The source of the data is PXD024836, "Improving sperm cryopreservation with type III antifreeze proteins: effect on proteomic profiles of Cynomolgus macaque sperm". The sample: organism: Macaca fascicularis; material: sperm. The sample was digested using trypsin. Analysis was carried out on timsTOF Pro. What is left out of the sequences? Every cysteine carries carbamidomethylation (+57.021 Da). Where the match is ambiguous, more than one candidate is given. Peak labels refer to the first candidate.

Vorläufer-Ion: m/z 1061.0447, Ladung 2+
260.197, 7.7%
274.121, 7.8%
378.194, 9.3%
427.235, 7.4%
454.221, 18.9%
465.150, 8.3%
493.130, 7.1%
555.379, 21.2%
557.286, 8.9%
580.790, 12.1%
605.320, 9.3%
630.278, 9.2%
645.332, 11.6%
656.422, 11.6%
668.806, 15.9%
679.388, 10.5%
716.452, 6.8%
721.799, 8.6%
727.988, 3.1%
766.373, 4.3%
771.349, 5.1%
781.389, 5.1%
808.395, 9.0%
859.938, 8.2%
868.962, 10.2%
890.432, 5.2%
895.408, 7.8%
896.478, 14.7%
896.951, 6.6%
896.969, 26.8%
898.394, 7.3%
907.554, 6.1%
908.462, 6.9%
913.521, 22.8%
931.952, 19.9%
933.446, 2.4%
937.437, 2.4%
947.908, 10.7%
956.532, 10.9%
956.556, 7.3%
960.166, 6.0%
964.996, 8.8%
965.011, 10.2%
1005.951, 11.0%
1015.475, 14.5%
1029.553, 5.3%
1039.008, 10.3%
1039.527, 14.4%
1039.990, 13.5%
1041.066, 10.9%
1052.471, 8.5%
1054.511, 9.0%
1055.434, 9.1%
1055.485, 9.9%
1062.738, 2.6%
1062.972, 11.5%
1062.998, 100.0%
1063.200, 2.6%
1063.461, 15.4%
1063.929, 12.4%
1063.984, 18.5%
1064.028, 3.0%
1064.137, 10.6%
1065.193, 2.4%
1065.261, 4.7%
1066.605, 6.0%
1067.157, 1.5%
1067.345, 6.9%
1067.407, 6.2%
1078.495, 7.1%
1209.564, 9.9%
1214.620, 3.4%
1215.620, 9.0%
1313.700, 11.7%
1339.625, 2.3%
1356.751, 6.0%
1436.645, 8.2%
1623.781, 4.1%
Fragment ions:
260.197  y(2)
555.379  y(5)
656.422  y(6)
913.521  y(8)
1214.620  y(10)
1313.700  y(11)
896.478  y(16) 2+
557.286  b(6)
808.395  b(8)
454.221  b(9) 2+
668.806  b(12) 2+
890.432  b(9)-NH3
Peptide candidates:
1. ITDGGLNHVWDQETPVVLK (confident)
Bonds covered: 9 of 18
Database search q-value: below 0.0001
Termini: one end was not made by the enzyme
Order not shown by the fragments: I1-D3, G4-L6, N7-H8, W10-D11, P15-V17, L18-K19